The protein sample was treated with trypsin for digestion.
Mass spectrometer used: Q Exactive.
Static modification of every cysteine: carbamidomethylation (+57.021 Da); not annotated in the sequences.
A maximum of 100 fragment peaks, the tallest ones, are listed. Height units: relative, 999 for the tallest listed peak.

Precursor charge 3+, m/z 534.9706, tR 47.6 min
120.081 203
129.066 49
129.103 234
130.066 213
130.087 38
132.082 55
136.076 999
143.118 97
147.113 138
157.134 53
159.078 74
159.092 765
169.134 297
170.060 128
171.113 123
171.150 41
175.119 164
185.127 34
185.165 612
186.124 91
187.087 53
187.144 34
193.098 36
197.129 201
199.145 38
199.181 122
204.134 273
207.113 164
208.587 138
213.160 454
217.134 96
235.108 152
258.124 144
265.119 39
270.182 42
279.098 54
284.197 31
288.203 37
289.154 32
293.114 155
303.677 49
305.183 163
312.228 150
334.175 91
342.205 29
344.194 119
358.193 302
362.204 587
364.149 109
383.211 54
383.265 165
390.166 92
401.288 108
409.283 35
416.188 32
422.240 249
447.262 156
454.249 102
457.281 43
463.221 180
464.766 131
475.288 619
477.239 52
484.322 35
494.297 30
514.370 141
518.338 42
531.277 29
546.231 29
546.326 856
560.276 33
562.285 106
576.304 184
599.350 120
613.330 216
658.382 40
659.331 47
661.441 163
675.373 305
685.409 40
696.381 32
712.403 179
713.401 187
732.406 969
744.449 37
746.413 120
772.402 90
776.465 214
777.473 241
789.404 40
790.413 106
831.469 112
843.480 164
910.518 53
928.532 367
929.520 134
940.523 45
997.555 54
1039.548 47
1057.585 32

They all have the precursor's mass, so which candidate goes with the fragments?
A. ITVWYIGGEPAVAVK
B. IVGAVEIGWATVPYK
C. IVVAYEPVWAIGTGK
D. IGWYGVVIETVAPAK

Which one? C, IVVAYEPVWAIGTGK.

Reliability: almost certain
Fragment annotation: 136.076: Imm-Y, 732.406: y7, 546.326: b5, 159.092: Imm-W, 475.288: y5, 185.165: a2, 362.204: y4, 213.160: b2, 928.532: y9, 675.373: b6, 358.193: y7-NH3 2+, 169.134: int. PV-CO, 204.134: y2, 129.103: y1-H2O, 197.129: int. PV, 463.221: int. VAYE, 383.265: b4, 207.113: int. AY-CO, 305.183: y3, 293.114: int. YE, 235.108: int. AY, 312.228: b3, 258.124: int. WA, 147.113: y1, 464.766: y9 2+, 171.113: int. VA, 344.194: y4-H2O, 831.469: y8, 364.149: int. AYE, 454.249: int. PVWA, 143.118: int. VA-CO, 390.166: int. YEP, 186.124: y2-H2O, 334.175: int. VAY, 159.078: int. GT, 383.211: int. PVW, 157.134: int. AI-CO, 910.518: y9-H2O, 457.281: y5-H2O, 518.338: a5, 270.182: int. VVA, 171.150: int. VV-CO, 265.119: int. YE-CO, 130.087: y1-NH3, 199.145: int. VV, 185.127: int. AI, 1057.585: b9
Likely interfering peptide: AGYDFLLLR (2+, m/z 534.30): 129.066: b2, 175.119: y1, 288.203: y2, 401.288: y3, 514.370: y4, 661.441: y5, 776.465: y6